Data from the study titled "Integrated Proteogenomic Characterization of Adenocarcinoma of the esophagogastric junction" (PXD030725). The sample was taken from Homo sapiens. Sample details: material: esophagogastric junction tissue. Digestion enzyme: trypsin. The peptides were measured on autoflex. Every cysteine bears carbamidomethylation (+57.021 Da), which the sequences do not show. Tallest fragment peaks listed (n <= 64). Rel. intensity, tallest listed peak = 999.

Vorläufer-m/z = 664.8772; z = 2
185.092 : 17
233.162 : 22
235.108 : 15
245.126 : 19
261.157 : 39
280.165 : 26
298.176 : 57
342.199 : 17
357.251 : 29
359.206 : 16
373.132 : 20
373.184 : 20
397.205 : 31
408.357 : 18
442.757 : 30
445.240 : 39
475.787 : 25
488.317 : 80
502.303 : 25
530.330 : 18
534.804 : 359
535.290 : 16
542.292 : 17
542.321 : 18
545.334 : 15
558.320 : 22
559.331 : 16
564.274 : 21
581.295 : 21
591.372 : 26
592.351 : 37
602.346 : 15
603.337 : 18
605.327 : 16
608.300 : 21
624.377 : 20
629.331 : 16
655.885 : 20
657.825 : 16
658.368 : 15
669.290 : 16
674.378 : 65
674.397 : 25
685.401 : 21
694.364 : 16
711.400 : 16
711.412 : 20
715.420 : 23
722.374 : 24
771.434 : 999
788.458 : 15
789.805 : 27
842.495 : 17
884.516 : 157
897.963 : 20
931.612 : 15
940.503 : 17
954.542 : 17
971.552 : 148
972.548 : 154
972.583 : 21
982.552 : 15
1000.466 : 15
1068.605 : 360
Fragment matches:
185.092 → int. PS
233.162 → a_2
245.126 → y_2-NH3
261.157 → b_2
280.165 → int. LPS-H2O
298.176 → int. LPS
342.199 → int. DLL
397.205 → int. LPAD
442.757 → y_8++
445.240 → b_4
488.317 → y_4
530.330 → a_5
534.804 → y_10++
558.320 → b_5
603.337 → y_5
655.885 → precursor-H2O++
674.378 → y_6
771.434 → y_7
884.516 → y_8
954.542 → b_9
971.552 → y_9
972.548 → y_9 M+1
1068.605 → y_10
Hits:
* FLPSLPADLLSR	99%
Modified residues: none; Molecular formula: C62H101N15O17; Monoisotopic mass: 1327.7500 Da; Error: -7.6 ppm; Matched intensity: 77%; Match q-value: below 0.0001; Source protein: Testis-expressed protein 10 (TEX10, Q9NXF1); Species: Homo sapiens; Residues whose order the peaks leave open: F1-L2, L10-R12